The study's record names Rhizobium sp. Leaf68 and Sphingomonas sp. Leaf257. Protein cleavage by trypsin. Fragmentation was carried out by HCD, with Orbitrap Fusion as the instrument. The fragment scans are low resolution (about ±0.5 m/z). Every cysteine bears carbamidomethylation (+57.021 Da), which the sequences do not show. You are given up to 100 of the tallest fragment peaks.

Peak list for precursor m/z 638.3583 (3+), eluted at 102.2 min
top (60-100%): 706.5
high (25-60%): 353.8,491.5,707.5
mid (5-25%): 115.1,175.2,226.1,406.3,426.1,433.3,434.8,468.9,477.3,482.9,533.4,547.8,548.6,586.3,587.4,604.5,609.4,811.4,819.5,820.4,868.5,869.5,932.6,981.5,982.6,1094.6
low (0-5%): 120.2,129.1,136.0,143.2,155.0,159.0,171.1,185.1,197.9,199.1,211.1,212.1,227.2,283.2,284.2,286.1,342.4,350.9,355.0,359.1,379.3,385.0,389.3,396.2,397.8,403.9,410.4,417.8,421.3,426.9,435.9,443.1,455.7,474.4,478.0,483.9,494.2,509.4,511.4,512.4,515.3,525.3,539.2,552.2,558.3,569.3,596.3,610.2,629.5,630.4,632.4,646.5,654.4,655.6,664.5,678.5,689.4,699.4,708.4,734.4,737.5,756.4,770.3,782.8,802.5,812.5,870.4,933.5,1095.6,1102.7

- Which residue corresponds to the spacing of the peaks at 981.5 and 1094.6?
  The residue matching the gap of 113.1 is leucine or isoleucine (L/I), residue mass 113.1.

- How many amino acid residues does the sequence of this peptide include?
  A total of 17 residues.

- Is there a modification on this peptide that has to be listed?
  No reportable modification.

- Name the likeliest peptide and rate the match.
  ARFPNPQGLLLPGMFVR (near certain, 99%)

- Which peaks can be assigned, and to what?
  y1	175.2
y3	421.3
y5	609.4
y6	706.5
y6^2	353.8
y7	819.5
y8	932.6
y10	1102.7
b5	586.3
b7	811.4
b7^2	406.3
b8	868.5
b8^2	434.8
b9	981.5
b9^2	491.5
b10	1094.6
b10^2	547.8
y6-NH3	689.4
y7-NH3	802.5
b5-NH3	569.3
imm. F	120.2
b5 13C	587.4
y5 13C	610.2
y6 13C	707.5
b7 13C	812.5
b8 13C	869.5
y8 13C	933.5
b10 13C	1095.6

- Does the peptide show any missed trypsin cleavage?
  It contains 1, located after R2.

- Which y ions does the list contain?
  y1, y3, y5, y6, y7, y8 and y10.

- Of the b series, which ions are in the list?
  b5, b7, b8, b9 and b10.

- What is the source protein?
  Hemolysin D (NS258_01735, A0A147JCH9, Sphingomonas sanguinis), residues 275 to 291 (other genes whose proteins hold it: 4).